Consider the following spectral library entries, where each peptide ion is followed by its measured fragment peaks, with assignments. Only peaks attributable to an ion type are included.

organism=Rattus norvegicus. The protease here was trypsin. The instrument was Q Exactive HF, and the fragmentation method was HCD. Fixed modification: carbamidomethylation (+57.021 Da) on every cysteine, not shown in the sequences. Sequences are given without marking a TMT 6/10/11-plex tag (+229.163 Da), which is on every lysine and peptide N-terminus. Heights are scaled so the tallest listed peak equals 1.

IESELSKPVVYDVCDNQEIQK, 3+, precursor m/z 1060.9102
230.1703: 0.591 (tag ion)
343.2541: 0.242 (b1+)
376.2760: 0.683 (y1+)
472.2984: 0.187 (b2+)
504.3348: 0.431 (y2+)
617.4206: 0.354 (y3+)
623.3784: 0.646 (b7++)
688.3744: 0.180 (b4+)
721.4384: 0.478 (b9++)
746.4662: 0.263 (y4+)
770.9714: 0.668 (b10++)
801.4536: 0.140 (b5+)
852.5084: 0.254 (b11++)
910.0196: 1.000 (b12++)
959.5549: 0.230 (b13++)
988.5679: 0.465 (y6+)
1039.5553: 0.154 (b14++)
1054.9015: 0.270 (precursor-H2O+++)
1055.2305: 0.779 (precursor-NH3+++)
1097.0857: 0.470 (b15++)
1103.5894: 0.159 (y7+)
1218.1232: 0.117 (b17++)
1245.7422: 0.164 (b7+)
1263.6230: 0.287 (y8+)
1282.6602: 0.175 (b18++)
1339.1947: 0.146 (b19++)
1362.6857: 0.395 (y9+)
1419.7393: 0.129 (y20++)
1477.7074: 0.222 (y10+)
1640.7870: 0.246 (y11+)
1935.9609: 0.209 (y14+)
Match probability: 0.99